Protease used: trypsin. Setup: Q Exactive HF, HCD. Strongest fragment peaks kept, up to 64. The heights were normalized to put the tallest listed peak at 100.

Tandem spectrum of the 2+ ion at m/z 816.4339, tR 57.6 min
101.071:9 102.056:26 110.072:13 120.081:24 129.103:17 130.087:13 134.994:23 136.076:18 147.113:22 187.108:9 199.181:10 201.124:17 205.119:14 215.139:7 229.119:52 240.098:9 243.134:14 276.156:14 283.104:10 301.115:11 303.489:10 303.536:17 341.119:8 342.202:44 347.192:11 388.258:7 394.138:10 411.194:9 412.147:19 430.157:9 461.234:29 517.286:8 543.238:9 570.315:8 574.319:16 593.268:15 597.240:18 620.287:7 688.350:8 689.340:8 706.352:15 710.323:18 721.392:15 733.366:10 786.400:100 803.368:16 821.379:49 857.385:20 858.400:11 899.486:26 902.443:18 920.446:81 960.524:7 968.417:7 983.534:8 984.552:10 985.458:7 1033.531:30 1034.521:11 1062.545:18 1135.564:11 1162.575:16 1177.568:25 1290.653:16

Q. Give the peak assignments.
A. E immonium = 102.06 | y1-H2O = 129.10 | y1-NH3 = 130.09 | Y immonium = 136.08 | y1 = 147.11 | a2 = 201.12 | b2 = 229.12 | b3 = 342.20 | y4 = 388.26 | b5 = 570.32 | y7 = 689.34 | b6 = 733.37 | y8 = 786.40 | y9 = 899.49 | y10 = 1062.55 | y11 = 1177.57 | y12 = 1290.65

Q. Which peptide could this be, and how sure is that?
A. VELLDYLPGDEAGIK
Reliability: 98%

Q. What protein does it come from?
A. Peptide chain release factor 2 (prfB, A0A3D9KBR1, Cohnella phaseoli), residues 123 to 137; the same sequence is also encoded elsewhere (other genes: 1).

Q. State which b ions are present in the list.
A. b2, b3, b5 and b6.